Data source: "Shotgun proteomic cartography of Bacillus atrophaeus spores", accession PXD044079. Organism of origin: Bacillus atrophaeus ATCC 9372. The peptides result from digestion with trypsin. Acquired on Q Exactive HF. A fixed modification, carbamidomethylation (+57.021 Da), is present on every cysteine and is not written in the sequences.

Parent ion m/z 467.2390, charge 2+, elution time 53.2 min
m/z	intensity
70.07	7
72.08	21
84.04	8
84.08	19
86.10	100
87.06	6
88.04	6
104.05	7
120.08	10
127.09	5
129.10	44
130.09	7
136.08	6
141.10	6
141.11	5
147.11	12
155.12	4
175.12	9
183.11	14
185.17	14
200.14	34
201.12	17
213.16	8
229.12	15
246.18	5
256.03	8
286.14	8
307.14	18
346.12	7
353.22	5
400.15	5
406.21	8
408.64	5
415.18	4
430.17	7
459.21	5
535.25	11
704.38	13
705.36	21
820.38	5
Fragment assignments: immonium L/I 86.10, y1-18 129.10, immonium V 72.08, y6 705.36, immonium K-17 84.08, y2 307.14, a2 201.12, b2 229.12, y1 147.11, y4 535.25, y3 406.21, immonium E-18 84.04, b3 286.14, y1-17 130.09, immonium D 88.04, y7 820.38
Interpretation: LDGIEVCK - 99%
Chemical formula: C39H68N10O14S | Theoretical neutral mass: 932.4637 Da | Precursor mass error: -0.3 ppm | Cleavages seen: 7 of 7 | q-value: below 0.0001 | Order not fixed by the main ion series: none